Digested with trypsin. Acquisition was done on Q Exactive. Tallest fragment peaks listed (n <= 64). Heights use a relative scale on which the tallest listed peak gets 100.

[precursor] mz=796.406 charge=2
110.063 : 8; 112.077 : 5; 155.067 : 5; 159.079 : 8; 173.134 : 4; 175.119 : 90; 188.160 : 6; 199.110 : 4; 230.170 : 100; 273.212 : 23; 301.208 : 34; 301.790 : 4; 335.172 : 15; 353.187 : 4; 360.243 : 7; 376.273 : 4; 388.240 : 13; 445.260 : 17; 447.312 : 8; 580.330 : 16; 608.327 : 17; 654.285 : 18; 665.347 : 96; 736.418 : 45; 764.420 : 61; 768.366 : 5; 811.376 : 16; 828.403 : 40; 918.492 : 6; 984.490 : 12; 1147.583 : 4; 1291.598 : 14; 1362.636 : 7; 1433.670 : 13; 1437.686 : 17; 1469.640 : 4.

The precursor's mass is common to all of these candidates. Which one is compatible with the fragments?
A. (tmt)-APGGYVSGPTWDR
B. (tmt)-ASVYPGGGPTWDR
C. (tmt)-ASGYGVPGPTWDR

(tmt)-ASGYGVPGPTWDR, listed as C.

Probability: 99%
Fragment ions: 175.119 is y1+, 199.110 is int. PT, 230.170 is tag ion, 273.212 is a1+, 301.208 is b1+, 360.243 is a2+, 388.240 is b2+, 445.260 is b3+, 580.330 is a4+, 608.327 is b4+, 654.285 is int. PGPTWD, 665.347 is b5+, 736.418 is a6+, 764.420 is b6+, 811.376 is y7-NH3+, 828.403 is y7+, 918.492 is b8+, 984.490 is y9+, 1291.598 is y12+